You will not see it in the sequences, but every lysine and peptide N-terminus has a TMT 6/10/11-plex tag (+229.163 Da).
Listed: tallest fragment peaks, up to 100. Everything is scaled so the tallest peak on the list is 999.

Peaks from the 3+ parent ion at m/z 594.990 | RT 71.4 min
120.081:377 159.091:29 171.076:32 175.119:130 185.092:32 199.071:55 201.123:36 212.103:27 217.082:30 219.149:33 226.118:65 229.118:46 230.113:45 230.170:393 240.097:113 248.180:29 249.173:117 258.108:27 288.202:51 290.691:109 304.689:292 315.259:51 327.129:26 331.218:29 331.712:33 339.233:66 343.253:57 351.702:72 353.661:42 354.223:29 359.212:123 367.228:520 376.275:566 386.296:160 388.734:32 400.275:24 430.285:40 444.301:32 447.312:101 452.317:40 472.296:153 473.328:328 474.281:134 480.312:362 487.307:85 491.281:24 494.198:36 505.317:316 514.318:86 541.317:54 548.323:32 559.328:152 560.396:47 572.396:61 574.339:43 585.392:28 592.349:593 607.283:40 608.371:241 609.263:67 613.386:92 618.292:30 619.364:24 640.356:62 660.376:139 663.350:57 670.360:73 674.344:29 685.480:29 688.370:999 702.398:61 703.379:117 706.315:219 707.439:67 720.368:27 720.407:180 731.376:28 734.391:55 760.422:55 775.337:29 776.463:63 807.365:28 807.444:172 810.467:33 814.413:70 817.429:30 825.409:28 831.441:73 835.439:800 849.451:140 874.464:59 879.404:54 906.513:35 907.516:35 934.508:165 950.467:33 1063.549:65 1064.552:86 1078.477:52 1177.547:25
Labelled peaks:
y1 376.28
y2 505.32
y3 592.35
y4 720.41
y5 849.45
b1 359.21
b2 472.30
b3 559.33
b4 688.37
b5 835.44
b6 934.51
b7 1063.55
y2-18 487.31
y3-18 574.34
y4-18 702.40
y4-17 703.38
y4-18^2 351.70
y5-18 831.44
b3-18 541.32
b4-18 670.36
b5-18 817.43
a1 331.22
a2 444.30
a4 660.38
a5 807.44
a6 906.51
internal-SE-18 199.07
internal-LS 201.12
internal-SE 217.08
internal-VE 229.12
internal-EQ-28 230.11
internal-EQ-18 240.10
internal-EQ 258.11
imm(F) 120.08
intact tag 230.17
a6+i 907.52
b7+i 1064.55
Proposed peptide: ELSEFVEQSEK
Conf.: 0.99
Matched intensity: 57% | Cleavages seen: 10 of 10 | Order taken from the database: none

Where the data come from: In terms of species, the sample is from Drosophila melanogaster. Protease: trypsin. The measurements used Orbitrap Fusion as the mass spectrometer and HCD for fragmentation.